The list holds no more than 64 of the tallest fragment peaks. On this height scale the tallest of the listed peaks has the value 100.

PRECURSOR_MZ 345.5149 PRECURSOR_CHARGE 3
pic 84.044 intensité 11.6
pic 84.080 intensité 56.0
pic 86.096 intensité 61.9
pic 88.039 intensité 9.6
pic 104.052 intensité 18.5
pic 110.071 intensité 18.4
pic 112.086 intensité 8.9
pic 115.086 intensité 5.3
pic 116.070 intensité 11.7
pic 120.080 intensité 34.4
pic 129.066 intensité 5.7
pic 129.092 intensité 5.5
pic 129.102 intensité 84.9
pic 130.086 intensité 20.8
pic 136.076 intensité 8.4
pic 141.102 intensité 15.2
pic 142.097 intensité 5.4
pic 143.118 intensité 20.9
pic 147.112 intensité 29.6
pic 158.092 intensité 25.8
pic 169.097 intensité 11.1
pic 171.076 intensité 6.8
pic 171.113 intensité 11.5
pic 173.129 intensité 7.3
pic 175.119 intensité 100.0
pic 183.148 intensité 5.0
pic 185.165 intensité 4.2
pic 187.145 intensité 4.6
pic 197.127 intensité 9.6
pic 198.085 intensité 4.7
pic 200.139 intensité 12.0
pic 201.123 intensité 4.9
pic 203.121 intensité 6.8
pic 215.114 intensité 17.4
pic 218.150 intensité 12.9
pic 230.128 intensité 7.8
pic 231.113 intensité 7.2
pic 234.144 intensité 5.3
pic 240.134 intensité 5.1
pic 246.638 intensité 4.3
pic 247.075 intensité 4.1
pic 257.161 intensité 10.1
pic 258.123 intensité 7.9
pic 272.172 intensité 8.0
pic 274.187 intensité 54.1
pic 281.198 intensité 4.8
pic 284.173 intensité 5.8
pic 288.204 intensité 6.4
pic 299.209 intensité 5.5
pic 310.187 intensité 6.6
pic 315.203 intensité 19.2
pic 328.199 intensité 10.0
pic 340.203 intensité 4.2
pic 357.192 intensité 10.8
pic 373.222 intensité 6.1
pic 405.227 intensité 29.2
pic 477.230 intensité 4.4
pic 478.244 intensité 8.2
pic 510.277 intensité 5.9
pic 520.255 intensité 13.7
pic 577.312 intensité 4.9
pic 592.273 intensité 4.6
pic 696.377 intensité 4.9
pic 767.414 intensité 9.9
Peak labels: 175.119 y1 +R; 274.187 y2 +V; 405.227 y3 +M; 520.255 y4 +D; 200.139 b2 +AK; 299.209 b3 +V; 158.092 y1-NH3; 257.161 y2-NH3; 281.198 b3-H2O; 141.102 b3-H2O^2; 84.080 imm. K-NH3; 88.039 imm. D; 104.052 imm. M; 112.086 imm. R-NH3
Candidate: AKVTDDMVR 99%
Modified residues: none
Calculated monoisotopic mass: 1033.5226 Da
Precursor mass error: +0.2 ppm
Bonds covered: 6 of 8
Source protein: Tryptophan--tRNA ligase, cytoplasmic (TGME49_288360, A0A125YPR4)
Organism: Toxoplasma gondii

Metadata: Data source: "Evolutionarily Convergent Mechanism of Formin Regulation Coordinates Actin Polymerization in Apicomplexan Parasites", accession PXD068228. Origin (species): Toxoplasma gondii ME49. The study asks how formin 1 (FRM1) in Toxoplasma gondii is positioned at the parasite apex and regulated during the switch from intracellular replication to motility. Proteins bound to beads, likely co-purifying with FRM1, were identified by mass spectrometry; this revealed a complex with a protein methyltransferase. Conditions of this sample: strain: ME49; extract: in-gel tryptic digest. Protein cleavage by trypsin. Analysis was carried out on Orbitrap Eclipse.